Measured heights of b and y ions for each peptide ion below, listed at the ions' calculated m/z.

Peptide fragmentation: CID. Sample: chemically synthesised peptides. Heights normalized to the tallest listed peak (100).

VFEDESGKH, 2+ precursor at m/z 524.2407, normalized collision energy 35
* [948.41] 9 y8
* [892.40] 19 b8
* [801.34] 100 y7
* [764.31] 5 b7
* [707.29] 4 b6
* [672.29] 42 y6
* [620.26] 9 b5
* [557.27] 25 y5
* [491.21] 26 b4
* [474.71] 89 y8²⁺
* [446.71] 6 b8²⁺
* [428.23] 15 y4
* [401.17] 24 y7²⁺
* [376.19] 12 b3
* [341.19] 6 y3
* [284.17] 10 y2
* [247.14] 45 b2
* [156.08] 14 y1

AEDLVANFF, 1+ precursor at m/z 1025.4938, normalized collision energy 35
* [954.46] 1 y8
* [860.41] 100 b8
* [825.41] 19 y7
* [713.35] 21 b7
* [599.30] 19 b6
* [597.30] 13 y5
* [528.27] 13 b5
* [498.23] 5 y4
* [429.20] 5 b4
* [427.20] 2 y3
* [316.11] 1 b3

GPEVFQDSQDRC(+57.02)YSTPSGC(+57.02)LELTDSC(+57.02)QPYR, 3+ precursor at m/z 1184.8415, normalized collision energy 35
* [1970.86] 3 y17
* [1954.82] 2 b17
* [1883.83] 3 y16
* [1782.78] 37 y15
* [1770.74] 39 b15
* [1699.72] 2 y28²⁺
* [1689.70] 14 b29²⁺
* [1685.73] 2 y14
* [1669.69] 12 b14
* [1635.20] 14 y27²⁺
* [1598.69] 9 y13
* [1585.67] 44 y26²⁺
* [1582.66] 16 b13
* [1559.64] 27 b27²⁺
* [1541.67] 10 y12
* [1512.13] 19 y25²⁺
* [1495.62] 10 b26²⁺
* [1448.10] 11 y24²⁺
* [1419.60] 8 b12
* [1415.60] 3 b25²⁺
* [1390.59] 36 y23²⁺
* [1381.64] 15 y11
* [1372.08] 22 b24²⁺
* [1347.07] 7 y22²⁺
* [1314.57] 15 b23²⁺
* [1283.04] 14 y21²⁺
* [1268.56] 31 y10
* [1264.05] 16 b22²⁺
* [1259.57] 11 b11
* [1225.53] 26 y20²⁺
* [1207.50] 5 b21²⁺
* [1147.48] 6 y19²⁺
* [1142.98] 15 b20²⁺
* [1139.52] 52 y9
* [1103.46] 16 b10
* [1086.44] 14 b19²⁺
* [1067.46] 6 y18²⁺
* [1026.43] 53 y8
* [1006.43] 8 b18²⁺
* [988.44] 6 b9
* [985.93] 18 y17²⁺
* [977.92] 5 b17²⁺
* [942.42] 38 y16²⁺
* [934.40] 3 b16²⁺
* [925.38] 36 y7
* [891.89] 100 y15²⁺
* [885.87] 6 b15²⁺
* [860.38] 7 b8
* [843.37] 3 y14²⁺
* [835.35] 7 b14²⁺
* [810.36] 40 y6
* [791.83] 7 b13²⁺
* [773.35] 7 b7
* [723.32] 9 y5
* [710.30] 2 b12²⁺
* [691.32] 1 y11²⁺
* [658.32] 4 b6
* [630.29] 2 b11²⁺
* [570.26] 2 y9²⁺
* [563.29] 10 y4
* [530.26] 6 b5
* [513.72] 3 y8²⁺
* [435.24] 15 y3
* [383.19] 2 b4

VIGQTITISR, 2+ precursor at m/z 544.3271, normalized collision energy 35
* [875.49] 44 y8
* [826.50] 2 b8
* [818.47] 10 y7
* [713.42] 1 b7
* [690.41] 13 y6
* [612.37] 4 b6
* [589.37] 8 y5
* [499.29] 5 b5
* [494.79] 4 y9²⁺
* [476.28] 12 y4
* [409.74] 100 y7²⁺
* [398.24] 3 b4
* [375.24] 4 y3
* [270.18] 1 b3
* [262.15] 5 y2
* [213.16] 10 b2
* [175.12] 1 y1

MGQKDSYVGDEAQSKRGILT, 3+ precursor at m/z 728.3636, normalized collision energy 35
* [1281.54] 3 b12
* [1274.67] 4 y12
* [1210.50] 6 b11
* [1102.62] 5 y10
* [1081.46] 17 b10
* [1032.51] 7 b19²⁺
* [1026.52] 21 y19²⁺
* [998.01] 5 y18²⁺
* [975.97] 12 b18²⁺
* [973.58] 8 y9
* [966.43] 9 b9
* [933.98] 63 y17²⁺
* [919.43] 3 b17²⁺
* [909.41] 15 b8
* [902.54] 13 y8
* [890.92] 5 b16²⁺
* [869.93] 100 y16²⁺
* [812.87] 53 b15²⁺
* [810.35] 17 b7
* [774.48] 17 y7
* [768.90] 14 y14²⁺
* [748.82] 2 b14²⁺
* [705.30] 4 b13²⁺
* [687.45] 20 y6
* [647.28] 6 b6
* [641.27] 19 b12²⁺
* [637.84] 16 y12²⁺
* [609.33] 6 y11²⁺
* [605.76] 7 b11²⁺
* [560.25] 12 b5
* [559.36] 10 y5
* [551.81] 25 y10²⁺
* [541.23] 8 b10²⁺
* [487.29] 11 y9²⁺
* [483.72] 2 b9²⁺
* [455.21] 2 b8²⁺
* [451.77] 4 y8²⁺
* [445.22] 3 b4
* [387.75] 2 y7²⁺
* [317.13] 6 b3

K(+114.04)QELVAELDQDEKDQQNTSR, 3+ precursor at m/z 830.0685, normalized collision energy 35
* [1512.72] 3 b12
* [1463.64] 2 y12
* [1383.68] 8 b11
* [1348.61] 6 y11
* [1268.65] 2 b10
* [1220.55] 6 y10
* [1157.54] 3 b19²⁺
* [1140.59] 12 b9
* [1123.53] 24 y19²⁺
* [1114.03] 5 b18²⁺
* [1105.52] 15 y9
* [1059.50] 100 y18²⁺
* [1025.56] 7 b8
* [1006.48] 4 b16²⁺
* [994.98] 93 y17²⁺
* [976.48] 10 y8
* [942.45] 4 b15²⁺
* [938.44] 43 y16²⁺
* [912.48] 12 b7
* [888.90] 64 y15²⁺
* [878.42] 20 b14²⁺
* [853.38] 20 y14²⁺
* [848.39] 29 y7
* [820.91] 15 b13²⁺
* [788.86] 23 y13²⁺
* [783.44] 11 b6
* [756.86] 4 b12²⁺
* [733.36] 42 y6
* [732.32] 20 y12²⁺
* [712.40] 30 b5
* [692.34] 1 b11²⁺
* [674.81] 33 y11²⁺
* [634.83] 2 b10²⁺
* [613.33] 15 b4
* [610.78] 7 y10²⁺
* [605.30] 9 y5
* [570.80] 3 b9²⁺
* [553.27] 22 y9²⁺
* [500.25] 16 b3
* [488.74] 14 y8²⁺
* [477.24] 11 y4
* [456.74] 2 b7²⁺
* [424.70] 1 y7²⁺
* [371.20] 16 b2
* [363.20] 5 y3
* [262.15] 2 y2

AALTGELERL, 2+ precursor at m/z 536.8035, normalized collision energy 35
* [941.51] 8 b9
* [930.53] 9 y8
* [817.44] 50 y7
* [785.40] 10 b8
* [716.39] 66 y6
* [659.37] 15 y5
* [656.36] 11 b7
* [543.28] 3 b6
* [530.33] 17 y4
* [501.28] 3 y9²⁺
* [471.26] 100 b9²⁺
* [465.77] 64 y8²⁺
* [417.25] 22 y3
* [414.23] 10 b5
* [409.22] 5 y7²⁺
* [358.70] 4 y6²⁺
* [357.21] 26 b4
* [288.20] 17 y2
* [256.17] 12 b3

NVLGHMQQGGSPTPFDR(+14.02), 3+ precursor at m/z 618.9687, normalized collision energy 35
* [1109.52] 28 b11
* [1075.52] 2 y10
* [1022.48] 7 b10
* [965.46] 4 b9
* [947.46] 7 y9
* [908.44] 9 b8
* [890.44] 7 y8
* [870.93] 5 y16²⁺
* [833.42] 14 y7
* [821.39] 100 y15²⁺
* [780.38] 11 b7
* [776.37] 17 b15²⁺
* [764.85] 12 y14²⁺
* [746.38] 92 y6
* [736.34] 3 y13²⁺
* [702.84] 4 b14²⁺
* [667.81] 12 y12²⁺
* [654.31] 28 b13²⁺
* [652.32] 2 b6
* [649.33] 12 y5
* [603.79] 32 b12²⁺
* [602.29] 52 y11²⁺
* [555.26] 85 b11²⁺
* [548.28] 54 y4
* [538.26] 36 y10²⁺
* [521.28] 9 b5
* [511.75] 23 b10²⁺
* [483.23] 11 b9²⁺
* [474.23] 23 y9²⁺
* [454.72] 18 b8²⁺
* [451.23] 5 y3
* [445.72] 5 y8²⁺
* [417.21] 16 y7²⁺
* [390.69] 5 b7²⁺
* [384.22] 2 b4
* [373.70] 85 y6²⁺
* [327.20] 13 b3
* [326.67] 2 b6²⁺
* [325.17] 5 y5²⁺
* [304.16] 20 y2
* [274.64] 7 y4²⁺
* [261.15] 3 b5²⁺
* [226.12] 3 y3²⁺
* [214.12] 18 b2
* [189.13] 13 y1

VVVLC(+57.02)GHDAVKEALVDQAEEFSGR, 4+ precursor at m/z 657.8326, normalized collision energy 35
* [1082.04] 23 b20²⁺
* [1050.54] 8 b10
* [1038.45] 1 y9
* [1017.52] 20 b19²⁺
* [953.00] 55 b18²⁺
* [951.47] 1 b9
* [923.42] 3 y8
* [917.48] 51 b17²⁺
* [880.43] 4 b8
* [853.45] 23 b16²⁺
* [843.75] 2 y23³⁺
* [839.43] 2 y15²⁺
* [818.74] 13 b23³⁺
* [810.73] 36 y22³⁺
* [799.73] 8 b22³⁺
* [795.94] 48 b15²⁺
* [795.36] 16 y7
* [789.89] 2 y14²⁺
* [777.71] 5 y21³⁺
* [770.72] 7 b21³⁺
* [765.41] 6 b7
* [746.40] 17 b14²⁺
* [725.84] 15 y13²⁺
* [724.33] 48 y6
* [721.70] 23 b20³⁺
* [689.86] 9 b13²⁺
* [678.68] 8 b19³⁺
* [667.66] 2 y18³⁺
* [635.67] 100 b18³⁺
* [628.35] 5 b6
* [625.80] 4 y11²⁺
* [621.97] 4 y17³⁺
* [611.99] 58 b17³⁺
* [595.28] 54 y5
* [583.63] 5 y16³⁺
* [571.33] 4 b5
* [569.26] 14 y10²⁺
* [526.93] 3 y14³⁺
* [525.77] 4 b10²⁺
* [519.73] 3 y9²⁺
* [476.24] 2 b9²⁺
* [466.24] 52 y4
* [462.21] 6 y8²⁺
* [440.72] 1 b8²⁺
* [411.30] 2 b4
* [398.19] 5 y7²⁺
* [362.67] 4 y6²⁺
* [319.17] 18 y3
* [298.21] 4 b3
* [232.14] 8 y2
* [199.14] 2 b2

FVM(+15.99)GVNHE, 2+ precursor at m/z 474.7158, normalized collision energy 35
* [801.37] 4 b7
* [702.29] 100 y6
* [664.31] 2 b6
* [555.25] 58 y5
* [550.27] 8 b5
* [498.23] 4 y4
* [451.20] 6 b4
* [401.19] 15 b7²⁺
* [399.16] 18 y3
* [394.18] 36 b3
* [351.65] 18 y6²⁺
* [285.12] 3 y2
* [247.14] 27 b2

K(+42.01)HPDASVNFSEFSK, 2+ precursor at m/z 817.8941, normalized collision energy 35
* [1488.68] 3 b13
* [1401.64] 3 b12
* [1327.62] 100 y12
* [1254.57] 4 b11
* [1230.56] 3 y11
* [1125.53] 1 b10
* [1115.54] 8 y10
* [1044.50] 5 y9
* [1038.50] 4 b9
* [957.47] 2 y8
* [891.43] 2 b8
* [858.40] 4 y7
* [777.39] 2 b7
* [744.36] 4 y6
* [732.84] 5 y13²⁺
* [701.33] 1 b12²⁺
* [678.32] 1 b6
* [664.31] 2 y12²⁺
* [597.29] 3 y5
* [591.29] 2 b5
* [520.25] 3 b4
* [510.26] 1 y4
* [405.22] 1 b3
* [381.21] 2 y3
* [308.17] 36 b2